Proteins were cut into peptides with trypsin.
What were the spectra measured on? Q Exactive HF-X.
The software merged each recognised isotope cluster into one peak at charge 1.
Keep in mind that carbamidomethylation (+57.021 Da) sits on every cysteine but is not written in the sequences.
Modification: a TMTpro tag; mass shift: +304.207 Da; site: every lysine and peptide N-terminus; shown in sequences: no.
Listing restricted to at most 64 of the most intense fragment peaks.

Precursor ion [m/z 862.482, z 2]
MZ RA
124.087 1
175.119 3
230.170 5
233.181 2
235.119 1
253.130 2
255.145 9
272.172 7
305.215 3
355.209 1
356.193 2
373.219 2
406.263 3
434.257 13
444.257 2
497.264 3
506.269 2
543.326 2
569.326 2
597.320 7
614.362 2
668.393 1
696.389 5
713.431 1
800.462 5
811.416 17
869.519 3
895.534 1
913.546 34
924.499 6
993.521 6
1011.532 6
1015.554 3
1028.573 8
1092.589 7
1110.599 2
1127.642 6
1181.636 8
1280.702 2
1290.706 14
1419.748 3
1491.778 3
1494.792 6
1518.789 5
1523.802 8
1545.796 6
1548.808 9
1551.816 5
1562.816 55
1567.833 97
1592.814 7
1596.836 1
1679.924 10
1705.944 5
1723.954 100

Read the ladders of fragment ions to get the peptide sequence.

Taking the precursor at m/z 862.482 with its charge of 2+, we get a neutral mass of 1722.949 Da.

y ions: C-terminus first, starting mass water plus a proton (19.018):
y1 175.119: +156.101 = R
y2 272.172: +97.053 = P
y3 373.219: +101.047 = T
y4 444.257: +71.038 = A
y5 543.326: +99.069 = V
y6 614.362: +71.036 = A
y7 713.431: +99.069 = V
y8 800.462: +87.031 = S
y9 913.546: +113.084 = L/I
y10 1028.573: +115.027 = D
y11 1127.642: +99.069 = V
y12 1290.706: +163.064 = Y
From the last y ion to the intact peptide (MH+): 433.25 = E with the terminal +304.21

With a proton (1.007) as the starting point, the b ladder from the N-terminus reads:
b1 434.257: +433.250 = E with the terminal +304.21
b2 597.320: +163.063 = Y
b3 696.389: +99.069 = V
b4 811.416: +115.027 = D
b5 924.499: +113.083 = L/I
b6 1011.532: +87.033 = S
b7 1110.599: +99.067 = V
b8 1181.636: +71.037 = A
b9 1280.702: +99.066 = V

This spectrum was matched to EYVDISVAVATPR, which has a computed mass of 1722.948 Da. These steps cannot tell L from I.

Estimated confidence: high
Identified fragments:
  175.119 y1
  255.145 y2-NH3
  272.172 y2
  305.215 tag ion
  355.209 y3-H2O
  356.193 y3-NH3
  373.219 y3
  406.263 a1
  434.257 b1
  444.257 y4
  543.326 y5
  569.326 a2
  597.320 b2
  614.362 y6
  668.393 a3
  696.389 b3
  713.431 y7
  800.462 y8
  811.416 b4
  895.534 y9-H2O
  913.546 y9
  924.499 b5
  993.521 b6-H2O
  1011.532 b6
  1028.573 y10
  1092.589 b7-H2O
  1110.599 b7
  1127.642 y11
  1181.636 b8
  1280.702 b9
  1290.706 y12
  1723.954 parent